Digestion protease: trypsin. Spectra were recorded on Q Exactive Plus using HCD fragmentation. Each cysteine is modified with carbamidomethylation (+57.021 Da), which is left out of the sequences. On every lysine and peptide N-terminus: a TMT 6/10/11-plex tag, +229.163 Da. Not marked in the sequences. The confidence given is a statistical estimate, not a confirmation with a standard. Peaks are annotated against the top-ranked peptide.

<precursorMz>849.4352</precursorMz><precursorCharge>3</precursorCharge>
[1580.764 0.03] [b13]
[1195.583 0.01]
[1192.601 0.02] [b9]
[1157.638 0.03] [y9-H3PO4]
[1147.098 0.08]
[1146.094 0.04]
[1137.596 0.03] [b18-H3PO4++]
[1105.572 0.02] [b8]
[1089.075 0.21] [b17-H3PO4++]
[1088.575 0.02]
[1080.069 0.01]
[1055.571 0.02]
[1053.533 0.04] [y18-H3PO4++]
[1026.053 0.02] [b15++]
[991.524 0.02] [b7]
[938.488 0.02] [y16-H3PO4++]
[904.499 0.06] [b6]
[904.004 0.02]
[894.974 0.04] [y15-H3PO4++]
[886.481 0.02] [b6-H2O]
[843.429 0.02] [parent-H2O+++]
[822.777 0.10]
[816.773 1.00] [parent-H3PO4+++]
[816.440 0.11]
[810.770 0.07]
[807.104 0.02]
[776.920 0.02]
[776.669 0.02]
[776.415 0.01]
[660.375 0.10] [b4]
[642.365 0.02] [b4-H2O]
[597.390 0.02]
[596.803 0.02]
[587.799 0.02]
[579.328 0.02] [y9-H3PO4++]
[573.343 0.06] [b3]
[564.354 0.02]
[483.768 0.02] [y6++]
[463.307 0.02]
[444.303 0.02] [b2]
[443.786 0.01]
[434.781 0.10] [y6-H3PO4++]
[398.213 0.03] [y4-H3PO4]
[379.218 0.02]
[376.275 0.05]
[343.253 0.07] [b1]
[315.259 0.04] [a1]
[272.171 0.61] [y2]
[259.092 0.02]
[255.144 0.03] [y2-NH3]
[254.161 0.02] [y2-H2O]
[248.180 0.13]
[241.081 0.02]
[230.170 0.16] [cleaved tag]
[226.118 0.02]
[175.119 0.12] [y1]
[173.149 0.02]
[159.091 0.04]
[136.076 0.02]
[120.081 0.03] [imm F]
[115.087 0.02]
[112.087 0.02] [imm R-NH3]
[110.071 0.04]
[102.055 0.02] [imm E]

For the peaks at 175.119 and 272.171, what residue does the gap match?
With a residue mass of 97.053, proline (P) matches the gap of 97.052.

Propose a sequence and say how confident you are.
{"LTESPFSNSVSSDLKGS[+79.9663]PR": "99%"}

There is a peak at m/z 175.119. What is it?
Ion y1 is the peak at m/z 175.119: the last residue (R), charge 1+.

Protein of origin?
Nuclear pore membrane glycoprotein 210 (nup210, F1QC46), residues 1844 to 1862.

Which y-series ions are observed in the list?
y1, y2 and y6.

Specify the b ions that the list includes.
b1, b2, b3, b4, b6, b7, b8, b9, b13 and b15.